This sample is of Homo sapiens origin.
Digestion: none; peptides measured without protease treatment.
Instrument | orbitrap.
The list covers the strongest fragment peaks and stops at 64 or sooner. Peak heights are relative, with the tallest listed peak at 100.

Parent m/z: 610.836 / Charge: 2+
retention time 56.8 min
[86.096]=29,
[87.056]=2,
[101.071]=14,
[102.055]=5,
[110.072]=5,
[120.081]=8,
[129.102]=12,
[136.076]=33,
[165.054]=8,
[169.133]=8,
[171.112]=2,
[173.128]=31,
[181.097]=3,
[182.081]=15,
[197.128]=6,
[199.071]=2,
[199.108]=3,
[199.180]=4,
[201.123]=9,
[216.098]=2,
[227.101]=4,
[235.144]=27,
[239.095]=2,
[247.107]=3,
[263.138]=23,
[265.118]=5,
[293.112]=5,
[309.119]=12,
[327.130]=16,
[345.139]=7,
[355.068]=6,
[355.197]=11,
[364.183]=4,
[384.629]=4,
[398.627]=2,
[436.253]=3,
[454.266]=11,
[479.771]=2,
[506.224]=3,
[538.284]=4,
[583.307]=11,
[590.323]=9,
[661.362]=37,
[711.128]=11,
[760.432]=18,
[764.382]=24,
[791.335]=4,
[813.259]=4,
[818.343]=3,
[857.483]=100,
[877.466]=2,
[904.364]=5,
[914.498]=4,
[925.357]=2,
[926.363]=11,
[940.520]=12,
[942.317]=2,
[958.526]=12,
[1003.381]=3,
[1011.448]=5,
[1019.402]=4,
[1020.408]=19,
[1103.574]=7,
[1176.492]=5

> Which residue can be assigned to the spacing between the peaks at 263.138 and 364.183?
The spacing of 101.045 matches threonine (T), whose residue mass is 101.048.

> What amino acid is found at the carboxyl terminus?
Leucine or isoleucine, L/I.

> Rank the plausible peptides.
VYTPVASRQSL
Confidence in the match: 0.99

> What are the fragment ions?
857.483,y8
661.362,y6
136.076,Y immonium
86.096,L/I immonium
235.144,a2
263.138,b2
760.432,y7
101.071,Q immonium
958.526,y9
940.520,y9-H2O
355.197,internal-PVAS
201.123,y2-H2O
590.323,y5
169.133,internal-PV-CO
1103.574,y10-H2O
197.128,internal-PV
265.118,internal-YT
364.183,b3
199.108,internal-TP
181.097,internal-TP-H2O
247.107,internal-YT-H2O
216.098,internal-QS
171.112,internal-VA
479.771,y9^2

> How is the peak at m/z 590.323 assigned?
The annotation at m/z 590.323 is y5, which stands for the last 5 residues (SRQSL), charge 1+.

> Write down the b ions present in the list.
b2 and b3.

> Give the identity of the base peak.
The ion y8 accounts for m/z 857.483: the last 8 residues (PVASRQSL), charge 1+.